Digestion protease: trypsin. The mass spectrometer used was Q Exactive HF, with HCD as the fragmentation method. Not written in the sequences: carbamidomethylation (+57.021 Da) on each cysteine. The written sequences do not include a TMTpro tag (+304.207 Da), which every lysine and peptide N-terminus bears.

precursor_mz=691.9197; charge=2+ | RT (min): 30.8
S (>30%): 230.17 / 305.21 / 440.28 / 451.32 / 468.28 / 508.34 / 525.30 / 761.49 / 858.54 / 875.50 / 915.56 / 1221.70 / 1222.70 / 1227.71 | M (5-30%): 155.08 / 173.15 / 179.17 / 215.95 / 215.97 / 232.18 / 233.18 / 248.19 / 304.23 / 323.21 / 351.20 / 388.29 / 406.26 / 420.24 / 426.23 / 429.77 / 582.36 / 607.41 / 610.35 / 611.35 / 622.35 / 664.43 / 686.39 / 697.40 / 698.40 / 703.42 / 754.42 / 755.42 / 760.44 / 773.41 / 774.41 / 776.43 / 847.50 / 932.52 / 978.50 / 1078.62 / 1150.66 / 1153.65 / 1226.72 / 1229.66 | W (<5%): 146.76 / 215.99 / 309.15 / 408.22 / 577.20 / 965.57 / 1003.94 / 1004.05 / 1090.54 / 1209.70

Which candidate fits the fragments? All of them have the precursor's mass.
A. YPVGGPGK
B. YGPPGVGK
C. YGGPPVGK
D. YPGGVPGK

Answer: B

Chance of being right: 0.99
Annotation: 155.08 -> internal-GP, 305.21 -> tag ion, 309.15 -> internal-GPPG, 351.20 -> internal-PPGV, 408.22 -> internal-PPGVG, 429.77 -> y6^2, 440.28 -> a1, 451.32 -> y1, 468.28 -> b1, 508.34 -> y2, 525.30 -> b2, 607.41 -> y3, 622.35 -> b3, 664.43 -> y4, 761.49 -> y5, 776.43 -> b5, 847.50 -> a6, 858.54 -> y6, 875.50 -> b6, 915.56 -> y7, 932.52 -> b7